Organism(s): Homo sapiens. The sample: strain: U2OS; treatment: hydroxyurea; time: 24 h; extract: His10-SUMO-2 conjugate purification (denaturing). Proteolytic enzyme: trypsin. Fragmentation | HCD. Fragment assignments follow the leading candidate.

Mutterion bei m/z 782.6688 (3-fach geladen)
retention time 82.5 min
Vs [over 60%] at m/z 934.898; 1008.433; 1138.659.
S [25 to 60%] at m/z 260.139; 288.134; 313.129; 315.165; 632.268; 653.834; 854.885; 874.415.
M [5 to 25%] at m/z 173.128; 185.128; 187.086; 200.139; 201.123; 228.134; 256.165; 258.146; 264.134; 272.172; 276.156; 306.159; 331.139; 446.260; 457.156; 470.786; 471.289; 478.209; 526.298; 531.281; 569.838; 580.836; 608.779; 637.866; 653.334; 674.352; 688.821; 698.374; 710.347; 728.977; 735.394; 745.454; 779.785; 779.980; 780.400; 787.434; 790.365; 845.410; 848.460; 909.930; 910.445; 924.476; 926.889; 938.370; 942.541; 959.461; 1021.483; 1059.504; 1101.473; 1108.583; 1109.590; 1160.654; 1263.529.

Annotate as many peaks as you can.
276.156 is y2 +EK | 446.260 is y4 +AV | 874.415 is y8 | 1021.483 is y9 +F | 710.347 is y12^2+ +NQR | 790.365 is y13^2+ +C[+57.0215] | 854.885 is y14^2+ +E | 934.898 is y15^2+ +C[+57.0215] | 1008.433 is y16^2+ +F | 1101.473 is y17^2+ +W | 331.139 is b2 +[+43.0058]-TW | 478.209 is b3 +F | 258.146 is y2-H2O | 313.129 is b2-H2O

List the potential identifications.
[+43.0058]-TWFC[+57.0215]EC[+57.0215]NQRFPSEDAVEK [99%]

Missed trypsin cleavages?
1, on the C-terminal side of R9.